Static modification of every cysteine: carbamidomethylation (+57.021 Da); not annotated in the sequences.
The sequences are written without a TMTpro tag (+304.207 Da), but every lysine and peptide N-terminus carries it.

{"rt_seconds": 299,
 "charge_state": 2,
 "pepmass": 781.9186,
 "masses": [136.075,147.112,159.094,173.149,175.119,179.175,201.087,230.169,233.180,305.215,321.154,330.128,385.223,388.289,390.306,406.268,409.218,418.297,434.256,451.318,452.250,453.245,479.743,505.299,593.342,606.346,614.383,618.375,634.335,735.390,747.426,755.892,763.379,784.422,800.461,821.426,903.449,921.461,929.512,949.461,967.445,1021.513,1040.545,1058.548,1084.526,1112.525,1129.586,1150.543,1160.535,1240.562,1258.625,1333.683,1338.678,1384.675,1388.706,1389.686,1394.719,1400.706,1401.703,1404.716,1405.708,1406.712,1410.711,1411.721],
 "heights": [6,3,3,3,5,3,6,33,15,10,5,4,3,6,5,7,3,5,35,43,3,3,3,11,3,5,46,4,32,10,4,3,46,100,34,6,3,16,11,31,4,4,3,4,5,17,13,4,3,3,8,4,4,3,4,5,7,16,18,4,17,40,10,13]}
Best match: EAEEWYK (99%)
PTMs: only the fixed ones
Molecular formula: C60[13C]14H109N11[15N]4O21
Share of listed intensity explained: 49%
Bond coverage: 6 of 6
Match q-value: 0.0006
Neutral mass: 1561.823 Da
Residues the ladder does not order: none
Annotated peaks:
136.075 imm Y
159.094 imm W
201.087 int. AE
305.215 intact tag
330.128 int. AEE
406.268 a1
434.256 b1
451.318 y1
505.299 b2
606.346 a3
614.383 y2
634.335 b3
763.379 b4
800.461 y3
921.461 a5
929.512 y4
949.461 b5
1040.545 y5-H2O
1058.548 y5
1084.526 a6
1112.525 b6
1129.586 y6

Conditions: The sample was sourced from Homo sapiens. Recorded for this sample: run type: fraction series; material: spinal cord tissue; extract: high-pH reversed-phase peptide fraction; fraction: 56. Proteins were cut into peptides with trypsin. Tandem mass spectra were obtained on Orbitrap Astral by means of HCD fragmentation.